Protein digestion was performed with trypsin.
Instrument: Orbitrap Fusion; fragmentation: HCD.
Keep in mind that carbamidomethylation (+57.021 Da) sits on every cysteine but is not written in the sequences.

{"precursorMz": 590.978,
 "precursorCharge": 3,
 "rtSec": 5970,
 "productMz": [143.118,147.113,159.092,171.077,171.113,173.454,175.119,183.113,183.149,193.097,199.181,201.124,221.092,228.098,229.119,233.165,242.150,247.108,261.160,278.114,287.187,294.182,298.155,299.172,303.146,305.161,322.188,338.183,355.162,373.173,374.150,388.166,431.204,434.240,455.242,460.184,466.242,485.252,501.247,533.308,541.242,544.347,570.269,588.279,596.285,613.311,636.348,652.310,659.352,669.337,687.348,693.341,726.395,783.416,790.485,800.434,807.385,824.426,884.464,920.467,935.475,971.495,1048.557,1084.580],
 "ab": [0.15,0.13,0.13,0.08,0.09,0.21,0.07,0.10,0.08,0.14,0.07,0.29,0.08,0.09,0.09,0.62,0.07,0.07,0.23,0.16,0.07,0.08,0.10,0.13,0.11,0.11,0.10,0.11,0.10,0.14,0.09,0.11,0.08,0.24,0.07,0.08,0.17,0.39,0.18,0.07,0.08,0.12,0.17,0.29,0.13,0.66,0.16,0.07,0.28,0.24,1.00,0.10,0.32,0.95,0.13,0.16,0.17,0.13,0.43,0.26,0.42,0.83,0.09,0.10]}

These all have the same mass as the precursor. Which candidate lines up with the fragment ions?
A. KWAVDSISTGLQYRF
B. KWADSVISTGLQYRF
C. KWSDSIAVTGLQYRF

B (KWADSVISTGLQYRF). Number of matched b and y ions: 10 for A, 12 for B and 6 for C.

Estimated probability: 99%
Fragment matches:
  687.348 b6
  783.416 y6
  971.495 y8
  613.311 y4
  884.464 y7
  485.252 y3
  726.395 y5
  588.279 b5
  201.124 internal IS
  659.352 a6
  669.337 b6-H2O
  501.247 b4
  570.269 b5-H2O
  800.434 b7
  143.118 internal GL-CO
  373.173 internal ADSV
  159.092 immonium W
  596.285 y4-NH3
  299.172 internal GLQ
  305.161 y2-NH3
  322.188 y2
  1084.580 y9
  183.113 internal IS-H2O
  298.155 b2-NH3
  171.113 internal GL
  460.184 internal WADS
  242.150 internal LQ
  287.187 a2
Probable co-eluting peptide: FLLNCVWTK (2+), giving y1 147.113, b2 261.160, y3 434.240, y4 533.308, y5 693.341, y6 807.385, y7 920.467